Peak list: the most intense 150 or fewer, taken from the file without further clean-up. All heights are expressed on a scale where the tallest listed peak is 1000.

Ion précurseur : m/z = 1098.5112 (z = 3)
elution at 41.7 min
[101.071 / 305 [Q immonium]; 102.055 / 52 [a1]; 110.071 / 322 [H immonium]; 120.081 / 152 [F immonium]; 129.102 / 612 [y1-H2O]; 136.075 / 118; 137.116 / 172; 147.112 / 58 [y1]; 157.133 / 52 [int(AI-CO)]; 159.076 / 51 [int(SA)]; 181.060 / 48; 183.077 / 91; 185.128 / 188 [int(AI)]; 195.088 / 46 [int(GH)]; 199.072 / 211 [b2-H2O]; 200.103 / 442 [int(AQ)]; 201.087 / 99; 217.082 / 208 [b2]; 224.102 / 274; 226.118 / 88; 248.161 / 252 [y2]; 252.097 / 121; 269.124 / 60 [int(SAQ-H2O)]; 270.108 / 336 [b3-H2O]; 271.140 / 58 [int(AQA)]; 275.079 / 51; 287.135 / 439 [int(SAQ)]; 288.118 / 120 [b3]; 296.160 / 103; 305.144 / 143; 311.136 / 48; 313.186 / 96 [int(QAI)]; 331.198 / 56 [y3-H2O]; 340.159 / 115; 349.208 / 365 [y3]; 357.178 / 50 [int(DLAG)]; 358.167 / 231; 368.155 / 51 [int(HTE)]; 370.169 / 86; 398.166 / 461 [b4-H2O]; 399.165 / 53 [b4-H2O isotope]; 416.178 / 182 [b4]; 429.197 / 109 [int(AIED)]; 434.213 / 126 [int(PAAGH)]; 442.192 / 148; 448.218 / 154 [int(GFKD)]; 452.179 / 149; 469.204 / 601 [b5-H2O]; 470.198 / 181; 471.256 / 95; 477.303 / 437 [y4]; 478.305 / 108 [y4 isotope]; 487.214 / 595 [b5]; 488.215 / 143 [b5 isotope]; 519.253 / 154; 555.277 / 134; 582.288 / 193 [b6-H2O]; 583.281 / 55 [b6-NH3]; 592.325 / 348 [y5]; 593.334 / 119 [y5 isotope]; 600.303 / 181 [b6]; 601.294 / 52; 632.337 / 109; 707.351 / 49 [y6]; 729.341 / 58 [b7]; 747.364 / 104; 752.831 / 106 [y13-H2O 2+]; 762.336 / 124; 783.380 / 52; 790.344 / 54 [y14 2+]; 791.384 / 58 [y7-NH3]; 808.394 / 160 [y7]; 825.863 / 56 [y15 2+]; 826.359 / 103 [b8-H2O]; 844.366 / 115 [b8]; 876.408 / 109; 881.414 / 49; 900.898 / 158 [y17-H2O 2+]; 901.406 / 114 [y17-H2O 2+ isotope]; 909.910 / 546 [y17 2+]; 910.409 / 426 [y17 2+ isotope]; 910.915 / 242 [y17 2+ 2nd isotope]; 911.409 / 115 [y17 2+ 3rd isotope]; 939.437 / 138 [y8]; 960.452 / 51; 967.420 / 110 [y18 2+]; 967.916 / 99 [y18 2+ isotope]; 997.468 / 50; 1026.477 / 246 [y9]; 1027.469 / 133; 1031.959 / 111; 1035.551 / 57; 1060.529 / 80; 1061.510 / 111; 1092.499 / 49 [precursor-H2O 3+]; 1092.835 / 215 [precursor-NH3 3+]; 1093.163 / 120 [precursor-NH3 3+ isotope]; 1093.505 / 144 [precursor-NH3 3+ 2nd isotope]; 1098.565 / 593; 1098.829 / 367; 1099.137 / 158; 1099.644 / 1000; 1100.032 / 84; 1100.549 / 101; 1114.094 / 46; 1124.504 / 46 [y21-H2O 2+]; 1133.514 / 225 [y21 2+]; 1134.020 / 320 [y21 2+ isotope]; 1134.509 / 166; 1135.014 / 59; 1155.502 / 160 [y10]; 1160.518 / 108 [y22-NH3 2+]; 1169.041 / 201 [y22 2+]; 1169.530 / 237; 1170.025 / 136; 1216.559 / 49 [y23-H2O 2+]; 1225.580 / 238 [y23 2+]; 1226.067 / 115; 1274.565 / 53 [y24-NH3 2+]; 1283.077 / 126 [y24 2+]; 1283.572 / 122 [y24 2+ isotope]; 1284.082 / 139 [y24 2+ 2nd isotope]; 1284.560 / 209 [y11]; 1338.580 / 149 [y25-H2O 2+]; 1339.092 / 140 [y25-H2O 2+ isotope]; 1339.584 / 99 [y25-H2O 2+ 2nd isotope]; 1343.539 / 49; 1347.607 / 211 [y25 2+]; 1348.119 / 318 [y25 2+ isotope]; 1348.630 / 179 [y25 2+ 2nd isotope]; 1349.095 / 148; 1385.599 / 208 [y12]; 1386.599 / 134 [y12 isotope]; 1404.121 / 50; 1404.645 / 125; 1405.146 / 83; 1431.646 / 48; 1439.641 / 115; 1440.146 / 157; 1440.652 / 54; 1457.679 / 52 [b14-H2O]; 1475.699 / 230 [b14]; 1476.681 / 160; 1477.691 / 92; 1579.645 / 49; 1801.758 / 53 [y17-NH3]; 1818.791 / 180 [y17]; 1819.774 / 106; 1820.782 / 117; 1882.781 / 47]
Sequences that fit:
  ESAQAIEDLAGFKDPAAGHTEESMTDDKTTK: 99%
PTMs: none
Monoisotopic mass: 3292.5041 Da
Mass error: +2.3 ppm
Share of listed intensity explained: 66%
Backbone bonds with an ion: 25 of 30
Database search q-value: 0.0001
From protein: Proliferation marker protein Ki-67 (MKI67, P46013)
Residues: 2792-2822
Species: Homo sapiens
Neutral mass: 3292.512 Da
Order not fixed by the main ion series: E1-S2, G11-K13, P15-A16, G18-H19

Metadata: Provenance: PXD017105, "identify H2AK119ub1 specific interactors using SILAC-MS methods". The sample material stems from Homo sapiens. The study seeks nuclear proteins that bind specifically to nucleosomes carrying H2A lysine 119 monoubiquitination. Immobilised unmodified H2A or H2AK119ub1 mononucleosomes were incubated with SILAC light or heavy 293T nuclear extracts, and the pull-downs were combined and analysed in forward and label-swapped reverse experiments, each in duplicate. Sample details: strain: HEK293T; material: nuclear extract pull-down; extract: mononucleosome pull-down, in-gel digest; bait: H2AK119ub1 mononucleosome and unmodified H2A mononucleosome mixed. Cleaved with trypsin. For these measurements the instrument was Q Exactive and fragmentation was done by HCD.